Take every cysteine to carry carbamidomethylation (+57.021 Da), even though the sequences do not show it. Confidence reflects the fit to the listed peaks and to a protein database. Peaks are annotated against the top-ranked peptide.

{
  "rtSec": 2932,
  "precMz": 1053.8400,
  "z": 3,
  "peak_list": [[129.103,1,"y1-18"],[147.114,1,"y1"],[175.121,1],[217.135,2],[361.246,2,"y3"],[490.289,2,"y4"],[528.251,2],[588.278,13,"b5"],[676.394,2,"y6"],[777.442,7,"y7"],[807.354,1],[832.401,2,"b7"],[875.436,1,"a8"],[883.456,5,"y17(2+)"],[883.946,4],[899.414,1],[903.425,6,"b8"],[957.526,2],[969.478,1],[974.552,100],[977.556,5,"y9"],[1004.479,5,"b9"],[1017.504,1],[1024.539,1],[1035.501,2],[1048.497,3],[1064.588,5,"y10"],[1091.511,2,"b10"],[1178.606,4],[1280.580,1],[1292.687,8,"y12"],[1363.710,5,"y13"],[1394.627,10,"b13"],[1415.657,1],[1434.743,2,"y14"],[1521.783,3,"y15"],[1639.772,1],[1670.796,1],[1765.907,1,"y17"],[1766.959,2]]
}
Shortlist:
1. RQSTDPFATSSTDPFSAANNSSITSVETLK, very strong
Mods: none; Theoretical neutral mass: 3158.5004 Da; Mass error: -0.7 ppm; Cleavages seen: 17 of 29; Neutral mass: 3158.498 Da; Order not fixed by the main ion series: R1-D5, P6-F7, S11-D13, P14-F15, S22-I23, S25-V26, T28-L29

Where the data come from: Organism(s): Homo sapiens. Fragmented by HCD.